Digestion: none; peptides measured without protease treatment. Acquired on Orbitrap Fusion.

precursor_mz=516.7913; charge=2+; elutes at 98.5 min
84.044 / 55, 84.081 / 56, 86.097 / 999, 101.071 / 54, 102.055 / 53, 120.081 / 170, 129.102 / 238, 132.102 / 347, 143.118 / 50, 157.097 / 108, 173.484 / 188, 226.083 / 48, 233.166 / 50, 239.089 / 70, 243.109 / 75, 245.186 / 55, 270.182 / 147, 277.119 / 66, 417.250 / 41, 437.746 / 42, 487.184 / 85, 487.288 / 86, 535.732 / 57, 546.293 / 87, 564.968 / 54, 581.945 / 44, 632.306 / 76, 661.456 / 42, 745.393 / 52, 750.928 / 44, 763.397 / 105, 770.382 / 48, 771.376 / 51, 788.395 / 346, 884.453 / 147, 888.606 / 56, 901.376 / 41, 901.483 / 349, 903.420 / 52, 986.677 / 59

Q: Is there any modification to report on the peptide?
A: None to report.

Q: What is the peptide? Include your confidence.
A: GVLFENQLL
Assignment confidence: confident, 99%

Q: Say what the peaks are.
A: 86.097 = immonium L/I; 901.483 = b8; 132.102 = y1; 788.395 = b7; 129.102 = a2; 120.081 = immonium F; 884.453 = b8-NH3; 270.182 = b3; 157.097 = b2; 763.397 = y6; 546.293 = b5; 487.288 = y4; 243.109 = int NQ; 277.119 = int FE; 245.186 = y2; 84.044 = immonium E-H2O; 101.071 = immonium Q; 102.055 = immonium E; 745.393 = y6-H2O; 771.376 = b7-NH3; 770.382 = b7-H2O; 417.250 = b4

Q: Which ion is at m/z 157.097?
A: m/z 157.097 represents b2, namely the first 2 residues (GV), charge 1+.

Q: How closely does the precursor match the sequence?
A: The computed m/z is 516.7898; the error is therefore +2.8 ppm.

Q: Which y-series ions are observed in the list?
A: y1, y2, y4 and y6.

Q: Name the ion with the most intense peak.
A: m/z 86.097 is due to immonium L/I, that is, the immonium ion of leucine or isoleucine.